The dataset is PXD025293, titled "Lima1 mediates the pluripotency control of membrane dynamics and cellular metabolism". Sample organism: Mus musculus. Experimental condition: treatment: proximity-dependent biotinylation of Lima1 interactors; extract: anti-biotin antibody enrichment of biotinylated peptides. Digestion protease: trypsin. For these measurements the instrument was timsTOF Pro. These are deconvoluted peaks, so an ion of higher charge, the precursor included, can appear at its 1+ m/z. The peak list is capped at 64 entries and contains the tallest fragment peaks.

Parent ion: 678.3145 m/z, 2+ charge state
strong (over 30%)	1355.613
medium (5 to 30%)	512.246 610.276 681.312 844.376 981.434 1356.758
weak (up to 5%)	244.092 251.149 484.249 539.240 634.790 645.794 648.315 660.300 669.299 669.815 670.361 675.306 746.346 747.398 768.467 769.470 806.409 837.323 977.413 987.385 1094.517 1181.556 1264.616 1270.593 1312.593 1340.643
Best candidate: SSSLHYAAC(+57.02)FGR, probability 99%
PTMs: carbamidomethylation on C9
Elemental formula: C58H86N18O18S
Theoretical neutral mass: 1354.6088 Da
Explained intensity: 85%
Backbone bonds with an ion: 9 of 11
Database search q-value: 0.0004
Taxon: Mus musculus
Measured neutral mass: 1354.614 Da
Residues the ladder does not order: F10-R12
Fragment matches: b3-H2O+ (244.092), LH internal (251.149), a5+ (484.249), b5+ (512.246), y4+ (539.240), y5+ (610.276), y11++ (634.790), precursor-H2O++ (669.299), b6+ (675.306), y6+ (681.312), b7+ (746.346), y7+ (844.376), b9+ (977.413), y8+ (981.434), y9+ (1094.517), y10+ (1181.556), precursor+ (1355.613)